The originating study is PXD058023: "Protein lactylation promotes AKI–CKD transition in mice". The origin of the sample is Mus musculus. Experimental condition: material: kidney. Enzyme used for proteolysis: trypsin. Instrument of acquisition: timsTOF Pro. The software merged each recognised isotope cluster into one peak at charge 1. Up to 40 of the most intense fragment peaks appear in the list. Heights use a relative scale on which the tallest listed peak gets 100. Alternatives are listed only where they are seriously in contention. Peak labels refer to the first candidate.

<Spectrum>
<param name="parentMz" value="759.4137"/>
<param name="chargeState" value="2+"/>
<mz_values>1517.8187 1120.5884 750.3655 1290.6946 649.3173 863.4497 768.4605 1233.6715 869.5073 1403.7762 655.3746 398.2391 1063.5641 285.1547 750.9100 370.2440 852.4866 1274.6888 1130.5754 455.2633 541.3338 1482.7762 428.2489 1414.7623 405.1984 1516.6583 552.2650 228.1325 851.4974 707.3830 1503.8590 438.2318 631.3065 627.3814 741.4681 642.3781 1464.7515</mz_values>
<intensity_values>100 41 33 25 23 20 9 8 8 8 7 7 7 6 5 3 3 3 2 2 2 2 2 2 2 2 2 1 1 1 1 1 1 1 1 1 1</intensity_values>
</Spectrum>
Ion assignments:
  405.20 y_3
  552.27 y_4
  649.32 y_5
  750.37 y_6
  863.45 y_7
  1063.56 y_8
  1120.59 y_9
  1233.67 y_10
  1290.69 y_11
  1403.78 y_12
  228.13 b_2
  285.15 b_3
  398.24 b_4
  455.26 b_5
  655.37 b_6
  768.46 b_7
  869.51 b_8
  631.31 y_5-H2O
  438.23 b_5-NH3
  851.50 b_8-H2O
  852.49 b_8-NH3
  370.24 a_4
  627.38 a_6
  1517.82 p
  428.25 int. GIGK(lac)
Candidates:
* NLGIGK(lac)ITPFEEK 75%
* something unlisted 25%